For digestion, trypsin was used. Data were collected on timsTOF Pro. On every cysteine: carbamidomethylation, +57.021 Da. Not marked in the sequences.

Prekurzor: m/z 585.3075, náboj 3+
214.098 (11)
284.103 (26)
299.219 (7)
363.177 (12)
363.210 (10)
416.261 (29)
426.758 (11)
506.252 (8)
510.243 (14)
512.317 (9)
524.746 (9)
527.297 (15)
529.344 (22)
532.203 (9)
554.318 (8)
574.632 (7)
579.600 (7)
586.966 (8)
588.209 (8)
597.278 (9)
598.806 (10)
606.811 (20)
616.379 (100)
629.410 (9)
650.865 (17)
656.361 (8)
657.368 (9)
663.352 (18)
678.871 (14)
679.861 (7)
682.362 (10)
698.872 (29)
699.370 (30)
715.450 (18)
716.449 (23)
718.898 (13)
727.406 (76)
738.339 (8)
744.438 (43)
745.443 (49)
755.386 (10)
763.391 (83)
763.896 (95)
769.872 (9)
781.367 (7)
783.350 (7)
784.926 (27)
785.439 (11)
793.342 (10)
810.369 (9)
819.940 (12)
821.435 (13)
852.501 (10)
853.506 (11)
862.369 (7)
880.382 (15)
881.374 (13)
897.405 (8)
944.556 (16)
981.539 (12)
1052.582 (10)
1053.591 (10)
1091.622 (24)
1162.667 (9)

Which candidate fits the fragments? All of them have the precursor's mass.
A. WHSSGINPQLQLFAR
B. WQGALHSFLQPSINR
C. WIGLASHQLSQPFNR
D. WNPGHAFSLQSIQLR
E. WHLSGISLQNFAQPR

Final answer: D, WNPGHAFSLQSIQLR.

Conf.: almost certain, 99%
Peak assignments: [(616.379, "y5"), (727.406, "y13(2+)"), (744.438, "y6"), (416.261, "y3"), (284.103, "b2-NH3"), (1091.622, "y9"), (529.344, "y4"), (944.556, "y8"), (880.382, "b8-NH3"), (510.243, "internal PGHAF"), (678.871, "y12(2+)"), (718.898, "y13-NH3(2+)"), (363.177, "internal PGHA"), (793.342, "b7-NH3"), (597.278, "internal PGHAFS"), (810.369, "b7"), (1162.667, "y10"), (512.317, "y4-NH3"), (897.405, "b8")]